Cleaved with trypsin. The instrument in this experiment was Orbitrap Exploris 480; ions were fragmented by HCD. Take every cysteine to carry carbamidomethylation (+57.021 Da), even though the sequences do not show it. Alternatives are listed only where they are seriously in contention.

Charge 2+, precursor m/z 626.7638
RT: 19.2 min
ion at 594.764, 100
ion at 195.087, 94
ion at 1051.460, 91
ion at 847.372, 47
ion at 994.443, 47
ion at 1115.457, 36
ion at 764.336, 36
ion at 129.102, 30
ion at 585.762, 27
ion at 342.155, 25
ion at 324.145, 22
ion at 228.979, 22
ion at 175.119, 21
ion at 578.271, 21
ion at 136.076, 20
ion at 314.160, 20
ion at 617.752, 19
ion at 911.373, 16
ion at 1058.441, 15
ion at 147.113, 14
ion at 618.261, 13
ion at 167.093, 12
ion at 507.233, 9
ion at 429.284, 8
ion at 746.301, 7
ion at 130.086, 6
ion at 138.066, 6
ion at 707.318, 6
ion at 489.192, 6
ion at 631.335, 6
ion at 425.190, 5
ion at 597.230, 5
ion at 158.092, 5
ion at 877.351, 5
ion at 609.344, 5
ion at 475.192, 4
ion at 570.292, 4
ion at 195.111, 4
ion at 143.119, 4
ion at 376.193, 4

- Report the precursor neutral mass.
  In daltons, 1251.513, from (m/z − 1.00728) × 2.

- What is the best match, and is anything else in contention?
  HGFM(ox)GESMANR, 0.99

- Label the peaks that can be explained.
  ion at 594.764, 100 parent-CH4SO++
ion at 195.087, 94 b2
ion at 1051.460, 91 y10-CH4SO
ion at 847.372, 47 y8-CH4SO
ion at 994.443, 47 y9-CH4SO
ion at 1115.457, 36 y10
ion at 764.336, 36 y7
ion at 129.102, 30 unknown
ion at 585.762, 27 unknown
ion at 342.155, 25 b3
ion at 324.145, 22 b3-H2O
ion at 228.979, 22 unknown
ion at 175.119, 21 y1
ion at 578.271, 21 y5
ion at 136.076, 20 unknown
ion at 314.160, 20 a3
ion at 617.752, 19 unknown
ion at 911.373, 16 y8
ion at 1058.441, 15 y9
ion at 147.113, 14 unknown
ion at 618.261, 13 unknown
ion at 167.093, 12 a2
ion at 507.233, 9 unknown
ion at 429.284, 8 unknown
ion at 746.301, 7 unknown
ion at 130.086, 6 unknown
ion at 138.066, 6 unknown
ion at 707.318, 6 y6
ion at 489.192, 6 b4
ion at 631.335, 6 unknown
ion at 425.190, 5 b4-CH4SO
ion at 597.230, 5 unknown
ion at 158.092, 5 y1-NH3
ion at 877.351, 5 unknown
ion at 609.344, 5 unknown
ion at 475.192, 4 unknown
ion at 570.292, 4 unknown
ion at 195.111, 4 unknown
ion at 143.119, 4 unknown
ion at 376.193, 4 unknown

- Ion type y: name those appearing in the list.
  y1, y5, y6, y7, y8, y9 and y10.